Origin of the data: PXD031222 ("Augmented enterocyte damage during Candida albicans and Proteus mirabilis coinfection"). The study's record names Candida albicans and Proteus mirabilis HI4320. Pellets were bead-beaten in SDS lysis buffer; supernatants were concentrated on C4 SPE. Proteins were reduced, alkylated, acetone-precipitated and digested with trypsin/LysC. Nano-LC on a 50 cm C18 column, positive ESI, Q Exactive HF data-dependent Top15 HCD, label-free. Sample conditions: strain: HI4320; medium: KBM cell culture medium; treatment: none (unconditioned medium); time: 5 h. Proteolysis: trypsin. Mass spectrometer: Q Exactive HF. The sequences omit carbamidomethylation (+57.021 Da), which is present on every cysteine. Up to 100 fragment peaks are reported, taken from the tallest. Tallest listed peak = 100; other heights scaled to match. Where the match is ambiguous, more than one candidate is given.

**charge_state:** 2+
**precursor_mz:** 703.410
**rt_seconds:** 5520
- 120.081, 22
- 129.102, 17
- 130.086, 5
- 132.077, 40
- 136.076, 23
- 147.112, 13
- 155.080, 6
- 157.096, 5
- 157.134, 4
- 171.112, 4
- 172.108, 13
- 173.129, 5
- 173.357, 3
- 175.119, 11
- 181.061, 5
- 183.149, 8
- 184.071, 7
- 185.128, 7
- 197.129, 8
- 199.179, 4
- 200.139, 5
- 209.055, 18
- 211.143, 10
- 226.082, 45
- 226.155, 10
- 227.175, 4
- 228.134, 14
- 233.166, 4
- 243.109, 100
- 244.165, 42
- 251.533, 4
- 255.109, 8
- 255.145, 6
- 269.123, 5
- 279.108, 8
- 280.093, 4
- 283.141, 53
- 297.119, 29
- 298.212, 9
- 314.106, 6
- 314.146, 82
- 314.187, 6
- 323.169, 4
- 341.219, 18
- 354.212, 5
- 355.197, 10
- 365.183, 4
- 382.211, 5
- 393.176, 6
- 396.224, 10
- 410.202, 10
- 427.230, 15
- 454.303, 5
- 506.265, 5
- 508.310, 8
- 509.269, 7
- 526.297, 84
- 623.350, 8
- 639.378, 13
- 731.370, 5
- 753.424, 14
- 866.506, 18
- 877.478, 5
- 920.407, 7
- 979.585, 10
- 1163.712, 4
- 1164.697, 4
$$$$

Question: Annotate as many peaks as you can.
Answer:
- y1 +K, 147.112
- y2 +P, 244.165
- y5 +PGQ, 526.297
- y6 +L, 639.378
- y7 +N, 753.424
- y8 +L, 866.506
- y9 +I, 979.585
- y11 +AL, 1163.712
- b2 +NQ, 243.109
- b3 +A, 314.146
- b4 +L, 427.230
- y1-H2O, 129.102
- y1-NH3, 130.086
- y2-H2O, 226.155
- y3-H2O, 354.212
- y3-NH3, 355.197
- y5-NH3, 509.269
- b2-NH3, 226.082
- b3-NH3, 297.119
- b4-NH3, 410.202
- internal PG, 155.080
- internal AL-CO, 157.134
- internal LP-CO, 183.149
- internal AL, 185.128
- internal LI-CO, 199.179
- internal LN-CO, 200.139
- internal LP, 211.143
- internal LI, 227.175
- internal LN, 228.134
- internal PGQ, 283.141
- internal ALI, 298.212
- internal ILN, 341.219
- internal NLPG, 382.211
- internal LPGQ, 396.224
- internal LILN, 454.303

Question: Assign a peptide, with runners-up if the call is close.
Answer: NQALILNLPGQPK
Match probability: 0.99

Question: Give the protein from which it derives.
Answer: Molybdopterin adenylyltransferase (mog, B4F2V4, Proteus mirabilis), residues 125 to 137.